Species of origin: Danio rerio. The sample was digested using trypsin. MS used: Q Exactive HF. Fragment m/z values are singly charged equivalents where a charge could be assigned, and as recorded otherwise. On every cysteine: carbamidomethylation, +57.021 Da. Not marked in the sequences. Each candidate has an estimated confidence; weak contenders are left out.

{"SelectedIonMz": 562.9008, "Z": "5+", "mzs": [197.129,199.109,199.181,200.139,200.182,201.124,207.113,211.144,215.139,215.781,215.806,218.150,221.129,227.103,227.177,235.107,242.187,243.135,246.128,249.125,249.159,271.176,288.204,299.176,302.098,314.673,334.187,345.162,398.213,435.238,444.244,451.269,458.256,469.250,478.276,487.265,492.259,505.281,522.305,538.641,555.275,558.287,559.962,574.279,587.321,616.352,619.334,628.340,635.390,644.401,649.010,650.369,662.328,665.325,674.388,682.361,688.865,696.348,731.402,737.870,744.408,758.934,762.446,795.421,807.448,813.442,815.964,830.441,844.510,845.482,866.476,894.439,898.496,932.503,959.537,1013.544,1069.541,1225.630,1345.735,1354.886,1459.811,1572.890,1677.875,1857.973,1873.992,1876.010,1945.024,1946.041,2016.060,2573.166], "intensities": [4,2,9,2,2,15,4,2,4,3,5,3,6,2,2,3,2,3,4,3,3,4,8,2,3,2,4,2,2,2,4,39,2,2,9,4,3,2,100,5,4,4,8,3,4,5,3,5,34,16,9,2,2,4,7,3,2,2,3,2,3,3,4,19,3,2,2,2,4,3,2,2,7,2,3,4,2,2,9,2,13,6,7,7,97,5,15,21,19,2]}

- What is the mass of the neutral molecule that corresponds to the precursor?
  The value is 2809.468 Da, the product of (m/z − 1.00728) and 5.

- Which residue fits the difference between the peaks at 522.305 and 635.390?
  The gap comes to 113.085. The residue that fits is leucine or isoleucine (L/I), residue mass 113.084.

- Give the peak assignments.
  197.129 is b2+ | 199.181 is IL-CO internal | 207.113 is AY-CO internal | 215.139 is TI internal | 227.177 is IL internal | 235.107 is AY internal | 271.176 is y2-NH3+ | 288.204 is y2+ | 302.098 is GED internal | 334.187 is b3+ | 398.213 is y6++ | 435.238 is b4+ | 451.269 is y3+ | 469.250 is y8++ | 478.276 is b9-H2O++ | 505.281 is y4-NH3+ | 522.305 is y4+ | 635.390 is y5+ | 649.010 is b18+++ | 762.446 is b7+ | 795.421 is y6+ | 1459.811 is b13+ | 1572.890 is b14+ | 1873.992 is b17+ | 1945.024 is b18+ | 1946.041 is b18+ isotope | 2016.060 is b19+

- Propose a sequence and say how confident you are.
  PVHTTILNPHVHLIGEDAACIAYIR (confidence 98%)

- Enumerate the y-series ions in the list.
  y2, y3, y4, y5, y6 and y8.

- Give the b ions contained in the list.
  b2, b3, b4, b7, b13, b14, b17, b18 and b19.

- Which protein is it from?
  calcium/calmodulin-dependent protein kinase (camk2g1, A0A8M2B2E6), residues 558 to 582 (shared; other genes: 1).

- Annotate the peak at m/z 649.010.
  m/z 649.010 is identified as b18+++, representing the first 18 residues (PVHTTILNPHVHLIGEDA), charge 3+.